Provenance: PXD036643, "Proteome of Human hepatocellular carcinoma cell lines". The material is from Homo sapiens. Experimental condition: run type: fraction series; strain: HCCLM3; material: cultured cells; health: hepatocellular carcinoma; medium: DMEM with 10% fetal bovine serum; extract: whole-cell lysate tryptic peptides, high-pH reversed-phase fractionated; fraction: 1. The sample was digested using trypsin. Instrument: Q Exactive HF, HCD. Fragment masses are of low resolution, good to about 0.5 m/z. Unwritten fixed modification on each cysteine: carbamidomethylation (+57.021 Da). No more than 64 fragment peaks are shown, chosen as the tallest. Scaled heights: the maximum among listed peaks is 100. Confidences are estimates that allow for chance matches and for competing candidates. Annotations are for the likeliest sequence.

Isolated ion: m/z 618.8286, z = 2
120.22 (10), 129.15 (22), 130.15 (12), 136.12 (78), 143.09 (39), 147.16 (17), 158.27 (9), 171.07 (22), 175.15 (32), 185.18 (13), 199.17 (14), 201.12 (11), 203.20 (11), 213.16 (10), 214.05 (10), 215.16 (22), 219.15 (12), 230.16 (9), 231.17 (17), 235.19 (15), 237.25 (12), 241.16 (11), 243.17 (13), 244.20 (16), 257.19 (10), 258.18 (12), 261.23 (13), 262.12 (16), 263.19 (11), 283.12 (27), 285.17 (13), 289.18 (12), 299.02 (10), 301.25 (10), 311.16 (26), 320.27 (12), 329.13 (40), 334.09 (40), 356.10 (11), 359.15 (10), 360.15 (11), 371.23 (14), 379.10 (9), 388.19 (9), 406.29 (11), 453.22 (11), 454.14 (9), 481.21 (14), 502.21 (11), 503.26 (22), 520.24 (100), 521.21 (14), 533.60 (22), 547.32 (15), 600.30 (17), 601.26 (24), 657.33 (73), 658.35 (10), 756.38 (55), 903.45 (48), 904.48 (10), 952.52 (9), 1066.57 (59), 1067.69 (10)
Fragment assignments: 520.24 y4; 136.12 Imm-Y; 657.33 y5; 1066.57 y8; 756.38 y6; 903.45 y7; 329.13 y5^2; 334.09 b3; 143.09 a2; 175.15 y1; 171.07 b2; 503.26 y4-17; 521.21 y4 iso1; 481.21 b4; 453.22 a4; 502.21 y4-18; 904.48 y7 iso1; 658.35 y5 iso1; 1067.69 y8 iso1
Leading candidate: AVYFVHPTFR [firm, 99%]
Modifications: none
Intensity explained: 53%
Backbone bonds with an ion: 6 of 9
From protein: Ganglioside-induced differentiation-associated protein 2 (GDAP2, Q9NXN4)
Location: 423-432
Protein's organism: Homo sapiens
Observed mass: 1235.643 Da
Stretches of unproven order: A1-V2, P7-F9